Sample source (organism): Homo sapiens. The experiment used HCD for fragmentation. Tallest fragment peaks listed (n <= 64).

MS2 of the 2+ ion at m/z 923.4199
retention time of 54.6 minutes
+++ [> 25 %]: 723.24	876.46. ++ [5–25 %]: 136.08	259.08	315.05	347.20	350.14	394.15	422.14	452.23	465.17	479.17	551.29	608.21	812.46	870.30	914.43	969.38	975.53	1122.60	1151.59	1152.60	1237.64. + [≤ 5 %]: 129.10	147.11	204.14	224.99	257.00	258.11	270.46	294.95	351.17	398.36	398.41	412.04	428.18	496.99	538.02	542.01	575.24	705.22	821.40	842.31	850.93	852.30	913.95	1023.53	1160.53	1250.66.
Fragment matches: 147.11 [y1], 204.14 [y2], 351.17 [y3], 452.23 [y4], 551.29 [y5], 876.46 [y8], 975.53 [y9], 1122.60 [y10], 1237.64 [y11], 129.10 [y1-H2O], 812.46 [y8-CH4SO], 914.43 [precursor-H2O^2], 350.14 [YGE internal], 465.17 [YGED internal], 136.08 [immonium Y]
Assignment: QMYGEDFVPDIVTM[Oxidation]GK (0.90)
Modifications: oxidation on M14
Calculated monoisotopic mass: 1844.8325 Da
Precursor mass error: -3.9 ppm
Source protein: Ethanolamine-phosphate phospho-lyase (ETNPPL, Q8TBG4)
Organism: Homo sapiens
Observed mass: 1844.825 Da